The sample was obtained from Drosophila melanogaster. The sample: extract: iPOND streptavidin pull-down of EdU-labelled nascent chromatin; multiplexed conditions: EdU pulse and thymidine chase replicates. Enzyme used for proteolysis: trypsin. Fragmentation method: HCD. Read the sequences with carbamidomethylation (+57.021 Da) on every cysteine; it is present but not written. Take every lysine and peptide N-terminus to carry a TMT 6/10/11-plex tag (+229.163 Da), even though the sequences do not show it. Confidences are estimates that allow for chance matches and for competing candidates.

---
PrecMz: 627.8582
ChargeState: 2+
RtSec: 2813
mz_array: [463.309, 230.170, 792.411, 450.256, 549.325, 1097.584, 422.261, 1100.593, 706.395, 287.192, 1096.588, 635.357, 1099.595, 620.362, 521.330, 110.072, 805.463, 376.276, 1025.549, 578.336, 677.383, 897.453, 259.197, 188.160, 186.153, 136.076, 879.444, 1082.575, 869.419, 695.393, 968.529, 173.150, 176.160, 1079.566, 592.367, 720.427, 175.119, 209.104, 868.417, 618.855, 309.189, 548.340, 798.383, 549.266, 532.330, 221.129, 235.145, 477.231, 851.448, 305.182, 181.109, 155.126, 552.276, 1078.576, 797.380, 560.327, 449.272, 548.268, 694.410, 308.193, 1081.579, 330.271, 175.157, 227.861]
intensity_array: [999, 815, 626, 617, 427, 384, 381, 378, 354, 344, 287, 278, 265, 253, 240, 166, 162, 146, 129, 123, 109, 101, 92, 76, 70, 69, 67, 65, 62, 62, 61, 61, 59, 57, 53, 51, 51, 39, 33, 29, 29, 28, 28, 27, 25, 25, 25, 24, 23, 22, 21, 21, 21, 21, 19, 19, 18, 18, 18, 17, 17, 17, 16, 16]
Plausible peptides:
- GYVAGDSK, 99%
Modified residues: only the fixed ones
Chemical formula: C50[13C]8H93N11[15N]2O17
Mass error: -0.2 ppm
Bond coverage: 7 of 7
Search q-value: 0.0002
Neutral mass: 1253.702 Da
Order taken from the database: none
Fragment ions: 136.076 is imm Y | 230.170 is tag ion | 259.197 is a1 | 287.192 is b1 | 376.276 is y1 | 422.261 is a2 | 450.256 is b2 | 463.309 is y2 | 521.330 is a3 | 549.325 is b3 | 560.327 is y3-H2O | 578.336 is y3 | 592.367 is a4 | 618.855 is precursor-H2O 2+ | 620.362 is b4 | 635.357 is y4 | 677.383 is b5 | 706.395 is y5 | 792.411 is b6 | 805.463 is y6 | 851.448 is a7 | 879.444 is b7 | 968.529 is y7